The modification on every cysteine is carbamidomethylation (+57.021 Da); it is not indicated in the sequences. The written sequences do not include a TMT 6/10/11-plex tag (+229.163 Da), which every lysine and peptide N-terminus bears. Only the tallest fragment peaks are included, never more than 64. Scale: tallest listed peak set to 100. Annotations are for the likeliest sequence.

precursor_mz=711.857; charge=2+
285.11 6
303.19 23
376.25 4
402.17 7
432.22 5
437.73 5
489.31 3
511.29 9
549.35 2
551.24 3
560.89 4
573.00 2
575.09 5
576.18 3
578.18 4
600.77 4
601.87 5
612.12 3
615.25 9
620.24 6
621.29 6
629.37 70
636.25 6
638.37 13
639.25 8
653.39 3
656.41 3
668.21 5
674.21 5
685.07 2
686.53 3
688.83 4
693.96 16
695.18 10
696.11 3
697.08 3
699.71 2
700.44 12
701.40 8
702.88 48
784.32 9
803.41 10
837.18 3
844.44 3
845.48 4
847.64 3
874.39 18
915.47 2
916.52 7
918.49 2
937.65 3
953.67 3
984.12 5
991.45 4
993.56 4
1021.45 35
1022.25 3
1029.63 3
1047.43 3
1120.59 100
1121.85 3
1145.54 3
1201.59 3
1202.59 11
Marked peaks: y2-H2O (285.11), y2 (303.19), y3 (402.17), b2 (432.22), y4 (549.35), y5 (620.24), b9^2 (629.37), b4-H2O (656.41), precursor-H2O^2 (702.88), b5 (803.41), b6 (874.39), y8 (991.45), b7 (1021.45), b8 (1120.59)
Proposed peptides:
#1 SDLEEAFVHF, probability 99%
Mods: only the fixed ones | Molecular formula: C63[13C]4H96N13[15N]O20 | Calculated mass: 1421.7030 Da | Bonds covered: 6 of 9 | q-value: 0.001 | Specificity: one end was not made by the enzyme | Order not shown by the fragments: S1-D2, L3-E5

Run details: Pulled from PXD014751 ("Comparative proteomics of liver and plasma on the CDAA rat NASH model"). Source species: Rattus norvegicus. Sample details: strain: Han Wistar (RjHan:WI); time: 12 weeks on diet; diet: CDAA and CSAA animals mixed in one TMT plex. The protein sample was treated with trypsin for digestion. Mass spectrometer: Orbitrap Fusion Lumos. Fragmentation method: CID. MS2 resolution: low (0.5 m/z tolerance).